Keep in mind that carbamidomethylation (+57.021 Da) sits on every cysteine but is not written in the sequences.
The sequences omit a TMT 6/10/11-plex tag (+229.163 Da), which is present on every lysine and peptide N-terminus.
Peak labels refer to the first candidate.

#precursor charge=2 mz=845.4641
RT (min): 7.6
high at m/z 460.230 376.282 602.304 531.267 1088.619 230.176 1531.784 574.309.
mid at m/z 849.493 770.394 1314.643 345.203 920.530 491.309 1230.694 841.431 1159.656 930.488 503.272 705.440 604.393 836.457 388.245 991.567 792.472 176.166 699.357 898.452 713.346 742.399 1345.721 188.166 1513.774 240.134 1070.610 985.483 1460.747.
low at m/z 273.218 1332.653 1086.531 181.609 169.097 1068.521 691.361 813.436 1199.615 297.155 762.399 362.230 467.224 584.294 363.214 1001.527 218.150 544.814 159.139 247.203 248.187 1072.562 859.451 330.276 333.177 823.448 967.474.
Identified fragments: 460.230 = b2 | 376.282 = y1 | 602.304 = b4 | 531.267 = b3 | 1088.619 = y9 | 574.309 = a4 | 849.493 = y6 | 770.394 = b6 | 1314.643 = b12 | 345.203 = b1 | 920.530 = y7 | 491.309 = y2 | 1230.694 = y11 | 841.431 = b7 | 1159.656 = y10 | 503.272 = a3 | 705.440 = y4 | 604.393 = y3 | 836.457 = precursor-H2O^2 | 991.567 = y8 | 792.472 = y5 | 699.357 = b5 | 898.452 = b8 | 742.399 = a6 | 1345.721 = y12 | 240.134 = AAP internal | 1070.610 = y9-H2O | 985.483 = b9 | 1086.531 = b10 | 169.097 = AP internal | 1068.521 = b10-H2O | 813.436 = a7 | 1199.615 = b11 | 297.155 = PAAG internal | 584.294 = b4-H2O | 544.814 = y9^2 | 967.474 = b9-H2O
ID: DDAAPAAGSTLDK - 99%
Mass error: +8.9 ppm | Intensity explained: 78% | Backbone bonds with an ion: 12 of 12 | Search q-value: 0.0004 | Species: Escherichia coli | Order not shown by the fragments: none

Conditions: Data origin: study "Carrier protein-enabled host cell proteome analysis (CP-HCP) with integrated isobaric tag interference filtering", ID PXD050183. The sample comes from Escherichia coli. Conditions of this sample: strain: DH5-alpha; material: cell lysate digest; medium: LB broth. The protease used was trypsin. Instrument: Orbitrap Fusion (fragmentation by HCD).